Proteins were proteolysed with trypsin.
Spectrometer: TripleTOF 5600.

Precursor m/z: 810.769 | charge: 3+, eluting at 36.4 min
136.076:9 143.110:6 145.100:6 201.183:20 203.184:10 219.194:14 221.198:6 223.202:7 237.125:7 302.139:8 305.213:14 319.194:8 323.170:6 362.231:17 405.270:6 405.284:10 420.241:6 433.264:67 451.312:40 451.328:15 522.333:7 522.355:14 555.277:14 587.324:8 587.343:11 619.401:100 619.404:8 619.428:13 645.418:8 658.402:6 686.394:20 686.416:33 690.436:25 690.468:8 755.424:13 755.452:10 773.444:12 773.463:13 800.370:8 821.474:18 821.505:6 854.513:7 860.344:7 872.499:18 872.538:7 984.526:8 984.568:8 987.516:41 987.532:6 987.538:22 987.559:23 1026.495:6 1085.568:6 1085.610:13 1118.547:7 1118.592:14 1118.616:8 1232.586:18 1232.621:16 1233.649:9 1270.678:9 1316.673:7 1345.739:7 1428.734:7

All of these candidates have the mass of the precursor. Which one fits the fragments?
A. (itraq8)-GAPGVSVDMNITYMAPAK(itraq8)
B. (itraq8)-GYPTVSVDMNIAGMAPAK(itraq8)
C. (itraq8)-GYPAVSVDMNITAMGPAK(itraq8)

A

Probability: 99%
Identified fragments: 433.264 = b2, 451.312 = y1, 686.416 = b5, 690.436 = y4, 987.538 = b8, 821.474 = y5, 872.499 = b7, 362.231 = b1, 1232.621 = b10, 555.277 = PGVSVD internal, 1118.592 = b9, 522.355 = y2, 305.213 = intact tag, 755.424 = b6-18, 1085.610 = y7, 773.444 = b6, 587.343 = b4, 136.076 = Y immonium, 619.404 = y3, 984.568 = y6, 1428.734 = b12-18, 854.513 = b7-18, 405.270 = a2